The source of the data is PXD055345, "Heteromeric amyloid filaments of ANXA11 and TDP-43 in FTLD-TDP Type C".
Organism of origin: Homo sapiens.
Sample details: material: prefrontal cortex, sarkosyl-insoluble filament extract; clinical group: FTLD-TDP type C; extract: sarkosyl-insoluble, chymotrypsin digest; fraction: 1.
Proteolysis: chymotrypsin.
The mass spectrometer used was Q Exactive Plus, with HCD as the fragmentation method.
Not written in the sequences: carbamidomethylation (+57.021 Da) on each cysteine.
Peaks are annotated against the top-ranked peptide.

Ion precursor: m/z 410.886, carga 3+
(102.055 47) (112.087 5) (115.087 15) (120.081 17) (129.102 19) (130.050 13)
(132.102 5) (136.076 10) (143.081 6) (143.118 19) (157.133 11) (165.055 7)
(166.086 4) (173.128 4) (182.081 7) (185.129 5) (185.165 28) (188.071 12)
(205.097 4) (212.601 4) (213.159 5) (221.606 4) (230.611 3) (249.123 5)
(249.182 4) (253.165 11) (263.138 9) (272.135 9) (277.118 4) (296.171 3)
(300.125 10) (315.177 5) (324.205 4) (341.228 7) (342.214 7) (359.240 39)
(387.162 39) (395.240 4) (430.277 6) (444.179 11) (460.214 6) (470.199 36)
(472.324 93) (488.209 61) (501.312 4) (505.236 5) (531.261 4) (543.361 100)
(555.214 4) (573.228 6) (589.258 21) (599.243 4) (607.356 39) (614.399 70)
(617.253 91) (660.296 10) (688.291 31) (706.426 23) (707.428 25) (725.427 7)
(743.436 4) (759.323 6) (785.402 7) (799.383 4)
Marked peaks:
ion	m/z
y1	132.102
y3	359.240
y4	472.324
y5	543.361
y6	614.399
y7	743.436
b2	272.135
b3	387.162
b4	488.209
b5	617.253
b6	688.291
b7	759.323
y2-H2O	185.129
y3-H2O	341.228
y3-NH3	342.214
y7-H2O	725.427
b4-H2O	470.199
b5-H2O	599.243
b5-H2O 2+	300.125
a4	460.214
a5	589.258
a6	660.296
internal-AA-CO	115.087
internal-AA	143.081
imm E	102.055
imm R-NH3	112.087
Interpretation: RDDTEAAIRAL - 99%
Modified residues: none
Molecular formula: C50H87N17O19
Theoretical neutral mass: 1229.6364 Da
Explained intensity: 67%
Organism: Homo sapiens
Stretches of unproven order: R1-D2, R9-A10